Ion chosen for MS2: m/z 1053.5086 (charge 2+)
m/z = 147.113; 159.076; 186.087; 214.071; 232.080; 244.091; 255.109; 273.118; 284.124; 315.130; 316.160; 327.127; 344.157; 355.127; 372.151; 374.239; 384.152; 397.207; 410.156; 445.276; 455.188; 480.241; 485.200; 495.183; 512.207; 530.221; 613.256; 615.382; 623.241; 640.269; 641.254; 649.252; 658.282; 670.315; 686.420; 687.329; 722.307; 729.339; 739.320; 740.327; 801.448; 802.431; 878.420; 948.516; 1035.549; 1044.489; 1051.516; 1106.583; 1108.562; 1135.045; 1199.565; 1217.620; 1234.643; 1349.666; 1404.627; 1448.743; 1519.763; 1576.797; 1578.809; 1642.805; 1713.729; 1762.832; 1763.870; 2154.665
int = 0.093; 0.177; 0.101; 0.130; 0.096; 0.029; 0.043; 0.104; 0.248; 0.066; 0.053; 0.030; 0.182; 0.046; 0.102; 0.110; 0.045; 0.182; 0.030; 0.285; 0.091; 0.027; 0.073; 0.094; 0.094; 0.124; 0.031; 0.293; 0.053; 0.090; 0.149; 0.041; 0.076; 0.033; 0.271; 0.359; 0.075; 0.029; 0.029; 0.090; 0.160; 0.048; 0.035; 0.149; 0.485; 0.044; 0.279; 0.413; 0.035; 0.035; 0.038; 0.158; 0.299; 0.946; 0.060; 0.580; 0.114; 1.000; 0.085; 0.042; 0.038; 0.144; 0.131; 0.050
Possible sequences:
#1 GTNAE(+57.02)GAVDQASFDAGIANIK	high, 90%
Elemental formula: C88H140N26O34
Theoretical neutral mass: 2105.0025 Da
Mass error: +0.1 ppm
Protein: Tetratricopeptide repeat-containing protein (SAMN05444388_1117, A0A1M5T6F1)
Protein positions: 353-373
Residues whose order the peaks leave open: G1-T2, G16-I17, N19-I20
Assignments: [(147.11, "y1"), (159.08, "b2"), (186.09, "internal NA"), (244.09, "internal E(+57.02)G"), (255.11, "b3-H2O"), (273.12, "b3"), (315.13, "internal AE(+57.02)G"), (316.16, "a4"), (327.13, "b4-NH3"), (344.16, "b4"), (372.15, "internal NAE(+57.02)"), (374.24, "y3"), (445.28, "y4"), (512.21, "b5-H2O"), (530.22, "b5"), (615.38, "y6"), (640.27, "b7-H2O"), (641.25, "b7-NH3"), (658.28, "b7"), (686.42, "y7"), (740.33, "b8-NH3"), (801.45, "y8"), (948.52, "y9"), (1035.55, "y10"), (1106.58, "y11"), (1217.62, "y12-NH3"), (1234.64, "y12"), (1349.67, "y13"), (1448.74, "y14"), (1519.76, "y15"), (1576.80, "y16")]

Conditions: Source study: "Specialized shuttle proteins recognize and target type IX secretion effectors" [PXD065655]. The sample originates from Flavobacterium johnsoniae. Sample details: strain: CJ1827 (streptomycin-resistant derivative of ATCC 17061); material: cell lysate; medium: Casitone Yeast Extract (CYE); extract: anti-GFP co-immunoprecipitation after DSSO cross-linking. The protease here was trypsin. MS used: Q Exactive Plus. The software merged each recognised isotope cluster into one peak at charge 1.